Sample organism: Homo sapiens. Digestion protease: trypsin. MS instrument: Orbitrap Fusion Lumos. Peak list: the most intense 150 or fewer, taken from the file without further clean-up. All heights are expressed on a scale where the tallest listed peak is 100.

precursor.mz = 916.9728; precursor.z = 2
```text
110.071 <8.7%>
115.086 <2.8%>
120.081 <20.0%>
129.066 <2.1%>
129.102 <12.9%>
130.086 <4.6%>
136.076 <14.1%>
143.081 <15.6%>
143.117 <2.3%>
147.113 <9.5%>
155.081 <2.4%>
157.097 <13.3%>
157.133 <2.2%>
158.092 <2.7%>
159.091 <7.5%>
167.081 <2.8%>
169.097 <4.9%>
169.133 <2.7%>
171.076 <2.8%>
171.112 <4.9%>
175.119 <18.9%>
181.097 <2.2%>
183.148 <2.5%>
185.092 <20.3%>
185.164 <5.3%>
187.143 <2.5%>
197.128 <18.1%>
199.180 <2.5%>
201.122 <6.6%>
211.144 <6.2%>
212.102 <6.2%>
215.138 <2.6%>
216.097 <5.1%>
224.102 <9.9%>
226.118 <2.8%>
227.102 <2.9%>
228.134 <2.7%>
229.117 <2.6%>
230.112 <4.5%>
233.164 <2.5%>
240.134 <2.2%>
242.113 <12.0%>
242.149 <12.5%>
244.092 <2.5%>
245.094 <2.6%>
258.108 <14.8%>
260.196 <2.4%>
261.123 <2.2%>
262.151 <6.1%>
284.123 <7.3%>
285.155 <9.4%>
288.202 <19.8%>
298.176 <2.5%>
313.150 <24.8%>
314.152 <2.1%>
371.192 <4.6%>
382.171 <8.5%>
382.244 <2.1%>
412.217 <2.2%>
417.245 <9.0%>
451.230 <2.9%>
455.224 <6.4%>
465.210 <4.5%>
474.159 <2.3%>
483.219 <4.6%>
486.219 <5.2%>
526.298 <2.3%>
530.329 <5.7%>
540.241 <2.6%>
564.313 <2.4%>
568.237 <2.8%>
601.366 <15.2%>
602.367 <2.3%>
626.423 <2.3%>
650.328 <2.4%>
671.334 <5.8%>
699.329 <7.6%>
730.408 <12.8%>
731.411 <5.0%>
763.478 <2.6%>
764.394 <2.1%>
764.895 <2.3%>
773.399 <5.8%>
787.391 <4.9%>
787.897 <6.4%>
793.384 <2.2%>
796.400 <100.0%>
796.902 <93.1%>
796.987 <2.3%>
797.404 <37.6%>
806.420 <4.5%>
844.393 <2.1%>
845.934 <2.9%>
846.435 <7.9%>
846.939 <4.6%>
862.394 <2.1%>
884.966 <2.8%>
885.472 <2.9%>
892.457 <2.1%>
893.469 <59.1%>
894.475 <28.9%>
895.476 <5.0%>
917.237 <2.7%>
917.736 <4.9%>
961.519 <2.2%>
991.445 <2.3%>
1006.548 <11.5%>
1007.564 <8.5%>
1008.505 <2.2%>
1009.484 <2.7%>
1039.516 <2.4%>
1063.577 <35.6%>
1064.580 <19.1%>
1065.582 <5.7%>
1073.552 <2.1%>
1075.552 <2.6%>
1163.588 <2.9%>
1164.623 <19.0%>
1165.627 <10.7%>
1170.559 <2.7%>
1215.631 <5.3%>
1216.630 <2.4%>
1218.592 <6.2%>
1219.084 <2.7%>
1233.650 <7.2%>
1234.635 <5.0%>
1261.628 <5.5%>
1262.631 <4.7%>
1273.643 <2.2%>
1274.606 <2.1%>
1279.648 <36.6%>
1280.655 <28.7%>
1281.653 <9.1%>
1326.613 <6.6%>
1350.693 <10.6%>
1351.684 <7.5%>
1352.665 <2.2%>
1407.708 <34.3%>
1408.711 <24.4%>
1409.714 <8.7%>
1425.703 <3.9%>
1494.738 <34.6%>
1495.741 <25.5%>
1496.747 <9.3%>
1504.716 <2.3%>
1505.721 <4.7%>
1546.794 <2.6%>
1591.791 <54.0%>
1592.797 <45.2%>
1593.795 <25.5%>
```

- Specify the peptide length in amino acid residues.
  18 amino acid residues.

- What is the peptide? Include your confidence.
  - AAVPSGAS(fo)TGIYEALELR	probable

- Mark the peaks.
  a2+	115.086
int(GA)	129.066
Y immonium	136.076
b2+	143.081
int(AV-CO)	143.117
int(PS-CO)	157.097
y1-NH3+	158.092
int(PS-H2O)	167.081
int(VP-CO)	169.133
int(AV)	171.112
y1+	175.119
int(PS)	185.092
int(VP)	197.128
int(SGA)	216.097
int(PSG-H2O)	224.102
int(PSG)	242.113
b3+	242.149
int(GAS(fo))	244.092
y2+	288.202
int(PSGA)	313.150
int(PSGA) isotope	314.152
y3+	417.245
y4+	530.329
y5+	601.366
y5+ isotope	602.367
y6+	730.408
y6+ isotope	731.411
y15-H2O++	787.391
y15-H2O++ isotope	787.897
y15++	796.400
y15++ isotope	796.902
y15++ 2nd isotope	797.404
y16++	845.934
y7+	893.469
y7+ isotope	894.475
y7+ 2nd isotope	895.476
y8+	1006.548
y9+	1063.577
y9+ isotope	1064.580
y9+ 2nd isotope	1065.582
y10+	1164.623
y10+ isotope	1165.627
y11-H2O+	1261.628
y11-H2O+ isotope	1262.631
y11+	1279.648
y11+ isotope	1280.655
y11+ 2nd isotope	1281.653
y12+	1350.693
y13+	1407.708
y13+ isotope	1408.711
y13+ 2nd isotope	1409.714
y14+	1494.738
y14+ isotope	1495.741
y14+ 2nd isotope	1496.747
y15+	1591.791
y15+ isotope	1592.797
y15+ 2nd isotope	1593.795

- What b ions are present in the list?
  b2 and b3.

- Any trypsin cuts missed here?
  Missed sites: 0.

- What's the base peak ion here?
  That's y15++ at m/z 796.400, in other words the last 15 residues (PSGASTGIYEALELR), charge 2+.

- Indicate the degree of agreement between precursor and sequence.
  m/z calculated: 916.9731. Resulting error: -0.3 ppm.